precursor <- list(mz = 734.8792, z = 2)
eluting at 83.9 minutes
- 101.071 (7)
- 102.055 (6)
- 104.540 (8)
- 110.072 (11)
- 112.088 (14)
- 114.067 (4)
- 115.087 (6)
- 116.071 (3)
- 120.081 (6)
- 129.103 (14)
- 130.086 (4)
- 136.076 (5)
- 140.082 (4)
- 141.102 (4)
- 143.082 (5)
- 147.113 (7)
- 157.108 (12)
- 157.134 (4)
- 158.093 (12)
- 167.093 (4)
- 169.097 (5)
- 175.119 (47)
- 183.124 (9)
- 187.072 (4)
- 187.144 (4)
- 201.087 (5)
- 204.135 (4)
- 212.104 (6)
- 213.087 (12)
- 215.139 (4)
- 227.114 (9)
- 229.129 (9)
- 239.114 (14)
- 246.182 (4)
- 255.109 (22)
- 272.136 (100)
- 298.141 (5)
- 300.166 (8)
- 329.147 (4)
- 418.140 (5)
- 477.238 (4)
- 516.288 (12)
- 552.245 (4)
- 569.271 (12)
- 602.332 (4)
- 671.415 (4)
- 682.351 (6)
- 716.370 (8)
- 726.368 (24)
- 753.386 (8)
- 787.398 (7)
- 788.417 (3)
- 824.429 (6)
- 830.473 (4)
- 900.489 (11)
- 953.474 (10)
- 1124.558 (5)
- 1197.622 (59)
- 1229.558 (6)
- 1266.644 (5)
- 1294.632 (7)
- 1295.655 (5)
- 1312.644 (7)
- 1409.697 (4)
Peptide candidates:
#1 RDPAELAAEQAAAR - firm
Mods: none | Molecular formula: C60H101N21O22 | Calculated mass: 1467.7430 Da | Bonds covered: 8 of 13 | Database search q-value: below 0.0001 | Protein: Translation initiation factor IF-2 (infB, Q7WHG2) | Organism: Bordetella bronchiseptica | Stretches of unproven order: P3-E5, Q10-A13
Ions assigned: y1+ = 175.119, y5+ = 516.288, y7+ = 716.370, y8+ = 787.398, y9+ = 900.489, y12+ = 1197.622, y13+ = 1312.644, b2+ = 272.136, b5+ = 569.271, b6+ = 682.351, b7+ = 753.386, b8+ = 824.429, b9+ = 953.474, b9++ = 477.238, b13+ = 1294.632, y1-H2O+ = 157.108, y1-NH3+ = 158.093, y2-NH3+ = 229.129, y3-NH3+ = 300.166, b2-NH3+ = 255.109, b5-NH3+ = 552.245, a13+ = 1266.644, p-NH3++ = 726.368, internal-AA-CO = 115.087, internal-PA-CO = 141.102, internal-AA = 143.082, internal-PA = 169.097, internal-AE = 201.087, internal-DP = 213.087, internal-PAE = 298.141, internal-AEQ = 329.147, imm. Q = 101.071, imm. E = 102.055, imm. R-NH3 = 112.088

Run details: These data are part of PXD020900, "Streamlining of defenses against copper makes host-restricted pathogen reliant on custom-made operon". Biological source: Bordetella bronchiseptica. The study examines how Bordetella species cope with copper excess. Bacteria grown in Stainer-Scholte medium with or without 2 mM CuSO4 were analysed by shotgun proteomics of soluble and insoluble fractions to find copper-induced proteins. Experimental condition: material: cells; medium: Stainer-Scholte medium. The peptides come from proteins digested with trypsin. For these measurements the instrument was Q Exactive.